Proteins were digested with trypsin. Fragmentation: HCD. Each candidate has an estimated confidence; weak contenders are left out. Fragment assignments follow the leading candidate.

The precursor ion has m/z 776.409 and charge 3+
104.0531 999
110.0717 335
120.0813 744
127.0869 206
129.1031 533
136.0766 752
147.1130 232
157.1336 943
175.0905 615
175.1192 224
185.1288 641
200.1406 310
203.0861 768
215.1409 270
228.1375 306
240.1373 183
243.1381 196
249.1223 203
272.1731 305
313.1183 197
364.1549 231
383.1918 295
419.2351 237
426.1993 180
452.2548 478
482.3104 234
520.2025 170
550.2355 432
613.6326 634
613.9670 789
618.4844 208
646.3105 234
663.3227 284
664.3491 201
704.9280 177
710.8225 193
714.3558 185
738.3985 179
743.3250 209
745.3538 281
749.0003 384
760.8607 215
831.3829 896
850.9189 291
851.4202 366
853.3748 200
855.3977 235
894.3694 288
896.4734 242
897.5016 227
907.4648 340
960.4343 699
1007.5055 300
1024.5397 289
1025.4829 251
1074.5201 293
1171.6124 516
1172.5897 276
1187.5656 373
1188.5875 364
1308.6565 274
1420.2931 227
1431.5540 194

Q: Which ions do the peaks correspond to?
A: 110.0717 is imm(H) | 120.0813 is imm(F) | 136.0766 is imm(Y) | 157.1336 is a2 | 175.1192 is y1 | 185.1288 is b2 | 272.1731 is y2 | 383.1918 is b4-18 | 482.3104 is y4 | 646.3105 is y10-17(2+) | 760.8607 is y12-17(2+) | 850.9189 is y13(2+) | 851.4202 is y13(2+) iso1 | 896.4734 is y7 | 907.4648 is y14(2+) | 1007.5055 is y16(2+) | 1024.5397 is y8 | 1171.6124 is y9 | 1308.6565 is y10

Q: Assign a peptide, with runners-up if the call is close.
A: ALESIIYQTHFQWNNPLPR
Chance of being right: 0.99

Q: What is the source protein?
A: Genetic interactor of prohibitin 5, mitochondrial (GEP5, Q12393), residues 68 to 86.